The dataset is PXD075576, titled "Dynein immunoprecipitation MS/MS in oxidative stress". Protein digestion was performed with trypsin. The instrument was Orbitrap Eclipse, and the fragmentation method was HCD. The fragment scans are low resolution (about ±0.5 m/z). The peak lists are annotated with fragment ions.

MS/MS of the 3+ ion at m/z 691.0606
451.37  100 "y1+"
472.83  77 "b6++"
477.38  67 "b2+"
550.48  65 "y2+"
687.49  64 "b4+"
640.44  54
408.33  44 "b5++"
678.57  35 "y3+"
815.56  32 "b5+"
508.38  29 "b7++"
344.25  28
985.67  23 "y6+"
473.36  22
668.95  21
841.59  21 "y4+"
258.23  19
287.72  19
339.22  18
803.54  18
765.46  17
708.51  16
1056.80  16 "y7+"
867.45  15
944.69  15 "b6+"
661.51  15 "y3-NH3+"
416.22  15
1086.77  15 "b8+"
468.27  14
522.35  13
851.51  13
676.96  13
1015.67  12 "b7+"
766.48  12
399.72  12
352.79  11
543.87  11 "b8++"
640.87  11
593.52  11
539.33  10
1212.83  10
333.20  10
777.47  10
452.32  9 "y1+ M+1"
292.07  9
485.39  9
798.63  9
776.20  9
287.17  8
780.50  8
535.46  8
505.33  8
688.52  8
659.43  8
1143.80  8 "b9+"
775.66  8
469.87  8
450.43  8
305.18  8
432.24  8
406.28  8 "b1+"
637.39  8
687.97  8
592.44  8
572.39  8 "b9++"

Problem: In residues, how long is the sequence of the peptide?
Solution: 14 residues in total.

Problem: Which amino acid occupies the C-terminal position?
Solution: Residue: lysine (K).

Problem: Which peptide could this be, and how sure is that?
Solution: {"[TMTpro]-TAPLQEAAGSYQVK[TMTpro]": 0.99}

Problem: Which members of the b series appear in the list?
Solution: b1, b2, b4, b5, b6, b7, b8 and b9.